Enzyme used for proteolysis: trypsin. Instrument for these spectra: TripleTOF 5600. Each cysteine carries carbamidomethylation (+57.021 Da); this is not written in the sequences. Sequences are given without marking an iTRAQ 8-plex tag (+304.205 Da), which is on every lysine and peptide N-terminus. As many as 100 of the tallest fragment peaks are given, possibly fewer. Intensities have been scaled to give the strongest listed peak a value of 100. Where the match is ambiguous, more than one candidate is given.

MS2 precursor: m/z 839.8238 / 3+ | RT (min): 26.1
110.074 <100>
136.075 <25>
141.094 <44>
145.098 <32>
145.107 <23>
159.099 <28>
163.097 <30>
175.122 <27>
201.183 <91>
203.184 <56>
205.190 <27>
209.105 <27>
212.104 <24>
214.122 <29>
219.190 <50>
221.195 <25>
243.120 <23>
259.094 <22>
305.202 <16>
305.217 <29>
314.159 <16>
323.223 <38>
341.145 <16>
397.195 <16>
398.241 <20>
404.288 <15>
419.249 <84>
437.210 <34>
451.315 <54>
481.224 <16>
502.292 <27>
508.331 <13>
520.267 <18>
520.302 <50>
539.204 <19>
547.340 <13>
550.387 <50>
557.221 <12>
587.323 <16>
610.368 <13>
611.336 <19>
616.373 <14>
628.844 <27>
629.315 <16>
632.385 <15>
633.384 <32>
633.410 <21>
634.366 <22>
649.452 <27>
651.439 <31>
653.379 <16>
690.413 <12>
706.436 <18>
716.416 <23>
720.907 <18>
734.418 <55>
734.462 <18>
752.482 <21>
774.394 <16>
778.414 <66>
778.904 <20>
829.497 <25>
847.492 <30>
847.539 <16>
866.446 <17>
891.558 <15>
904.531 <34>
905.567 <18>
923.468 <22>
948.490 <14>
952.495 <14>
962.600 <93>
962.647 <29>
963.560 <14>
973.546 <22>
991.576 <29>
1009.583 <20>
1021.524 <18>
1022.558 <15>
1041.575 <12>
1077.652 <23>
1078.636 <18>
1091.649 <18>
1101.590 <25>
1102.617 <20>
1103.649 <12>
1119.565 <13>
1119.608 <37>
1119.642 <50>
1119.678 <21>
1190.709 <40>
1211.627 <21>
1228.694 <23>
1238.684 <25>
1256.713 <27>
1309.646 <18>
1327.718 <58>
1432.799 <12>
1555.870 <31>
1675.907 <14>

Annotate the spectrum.
451.315	y(1)
550.387	y(2)
651.439	y(3)
752.482	y(4)
962.600	y(6)
1077.652	y(7)
1190.709	y(8)
419.249	b(1)
520.302	b(2)
633.384	b(3)
904.531	b(6)
991.576	b(7)
1119.642	b(8)
1256.713	b(9)
628.844	b(9)(2+)
1327.718	b(10)
720.907	b(11)(2+)
778.414	b(12)(2+)
734.462	y(4)-H2O
847.539	y(5)-H2O
1041.575	y(17)-NH3(2+)
502.292	b(2)-H2O
716.416	b(4)-H2O
829.497	b(5)-H2O
973.546	b(7)-H2O
1102.617	b(8)-NH3
1238.684	b(9)-H2O
1228.694	a(9)
437.210	int. HALD
110.074	imm(H)

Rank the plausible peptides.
{"NTLTLGSQHALDPLTTVK": "almost certain, 99%"}